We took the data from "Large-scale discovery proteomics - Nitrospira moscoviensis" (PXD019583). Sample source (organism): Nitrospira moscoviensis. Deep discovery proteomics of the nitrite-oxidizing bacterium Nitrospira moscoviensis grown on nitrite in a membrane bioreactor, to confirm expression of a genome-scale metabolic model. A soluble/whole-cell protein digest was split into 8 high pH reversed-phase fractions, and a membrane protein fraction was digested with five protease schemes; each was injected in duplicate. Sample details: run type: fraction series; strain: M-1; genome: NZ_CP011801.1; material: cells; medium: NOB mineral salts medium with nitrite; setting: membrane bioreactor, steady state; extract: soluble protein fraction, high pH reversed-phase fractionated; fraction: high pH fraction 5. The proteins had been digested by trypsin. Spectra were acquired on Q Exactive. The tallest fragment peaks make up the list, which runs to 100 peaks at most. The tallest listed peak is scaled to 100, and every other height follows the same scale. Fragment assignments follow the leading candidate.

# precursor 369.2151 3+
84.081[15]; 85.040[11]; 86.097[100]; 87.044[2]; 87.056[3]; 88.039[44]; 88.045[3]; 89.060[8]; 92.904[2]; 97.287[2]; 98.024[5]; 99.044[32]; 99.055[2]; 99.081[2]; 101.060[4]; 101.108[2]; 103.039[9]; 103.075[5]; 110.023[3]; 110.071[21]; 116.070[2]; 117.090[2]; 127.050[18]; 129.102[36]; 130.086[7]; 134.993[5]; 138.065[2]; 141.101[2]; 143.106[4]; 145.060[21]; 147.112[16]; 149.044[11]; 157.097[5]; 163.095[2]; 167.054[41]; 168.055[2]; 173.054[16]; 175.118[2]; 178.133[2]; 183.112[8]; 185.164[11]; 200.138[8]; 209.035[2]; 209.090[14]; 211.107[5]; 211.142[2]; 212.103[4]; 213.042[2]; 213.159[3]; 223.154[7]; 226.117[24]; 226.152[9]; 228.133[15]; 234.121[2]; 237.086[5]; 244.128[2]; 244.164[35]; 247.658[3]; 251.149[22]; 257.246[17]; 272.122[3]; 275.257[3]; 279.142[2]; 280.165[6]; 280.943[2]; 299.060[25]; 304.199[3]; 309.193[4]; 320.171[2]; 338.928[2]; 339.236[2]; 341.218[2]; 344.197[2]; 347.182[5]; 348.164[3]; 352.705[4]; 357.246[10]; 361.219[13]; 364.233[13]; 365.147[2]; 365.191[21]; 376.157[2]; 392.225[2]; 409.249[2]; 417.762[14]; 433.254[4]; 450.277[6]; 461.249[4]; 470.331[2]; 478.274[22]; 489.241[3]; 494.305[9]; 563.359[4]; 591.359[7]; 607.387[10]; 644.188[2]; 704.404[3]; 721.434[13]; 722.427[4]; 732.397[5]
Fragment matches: [(86.097, "Imm-L/I"), (88.039, "a(1)"), (129.102, "y(1)-H2O"), (244.164, "y(2)"), (478.274, "int LNLH"), (110.071, "Imm-H"), (365.191, "int NLH"), (145.060, "a(2)"), (173.054, "b(2)"), (147.112, "y(1)"), (84.081, "Imm-K-NH3"), (417.762, "y(7)++"), (364.233, "int LHL"), (721.434, "y(6)"), (361.219, "y(6)++"), (357.246, "y(3)"), (607.387, "y(5)"), (494.305, "y(4)"), (226.152, "y(2)-H2O"), (130.086, "y(1)-NH3"), (352.705, "y(6)-NH3++"), (87.056, "Imm-N"), (247.658, "y(4)++"), (304.199, "y(5)++"), (704.404, "y(6)-NH3"), (272.122, "b(3)"), (409.249, "y(7)-NH3++"), (244.128, "a(3)"), (341.218, "int LNL"), (101.108, "Imm-K"), (339.236, "y(3)-H2O")]
Proposed peptide: DGVLNLHLPK - 0.99
Mods: none
Elemental formula: C50H84N14O14
Explained intensity: 52%
Bonds covered: 8 of 9
From protein: Heat shock protein, Hsp20 family (NITMOv2_2089, A0A0K2GC20)
Taxon: Nitrospira moscoviensis
Order not fixed by the main ion series: D1-G2